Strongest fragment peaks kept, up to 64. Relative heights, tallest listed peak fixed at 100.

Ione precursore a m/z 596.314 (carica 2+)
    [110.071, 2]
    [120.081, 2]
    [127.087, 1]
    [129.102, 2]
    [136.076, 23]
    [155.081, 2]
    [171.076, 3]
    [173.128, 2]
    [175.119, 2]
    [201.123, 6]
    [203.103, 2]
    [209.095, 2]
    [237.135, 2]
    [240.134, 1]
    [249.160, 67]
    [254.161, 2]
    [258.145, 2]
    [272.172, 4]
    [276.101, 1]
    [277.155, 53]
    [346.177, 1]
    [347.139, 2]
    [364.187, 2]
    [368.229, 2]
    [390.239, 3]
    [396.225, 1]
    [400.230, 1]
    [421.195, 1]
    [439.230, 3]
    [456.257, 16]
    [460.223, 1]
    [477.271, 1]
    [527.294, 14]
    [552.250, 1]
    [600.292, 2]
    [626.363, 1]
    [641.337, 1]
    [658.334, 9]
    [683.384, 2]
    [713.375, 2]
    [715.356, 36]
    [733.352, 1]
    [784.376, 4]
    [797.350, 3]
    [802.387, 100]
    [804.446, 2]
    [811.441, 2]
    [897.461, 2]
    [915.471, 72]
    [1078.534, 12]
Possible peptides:
1. IYISGMAPRPS	99%
Modifications: none; Theoretical neutral mass: 1190.6118 Da; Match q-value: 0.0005; Protein's organism: Homo sapiens; Termini: one end was not made by the enzyme
Ion assignments:
203.10 → y2
456.26 → y4
527.29 → y5
658.33 → y6
715.36 → y7
802.39 → y8
915.47 → y9
1078.53 → y10
277.16 → b2
390.24 → b3
477.27 → b4
439.23 → y4-NH3
784.38 → y8-H2O
897.46 → y9-H2O
249.16 → a2
173.13 → internal IS-CO
201.12 → internal IS
240.13 → internal ISG-H2O
254.16 → internal PR
258.15 → internal ISG
276.10 → internal SGM
346.18 → internal YIS-H2O
347.14 → internal SGMA
364.19 → internal YIS
136.08 → imm. Y

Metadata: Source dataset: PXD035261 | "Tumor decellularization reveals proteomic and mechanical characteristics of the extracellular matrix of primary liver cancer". The sample was obtained from Homo sapiens. enzyme=trypsin. Acquisition: HCD on Orbitrap Fusion Lumos.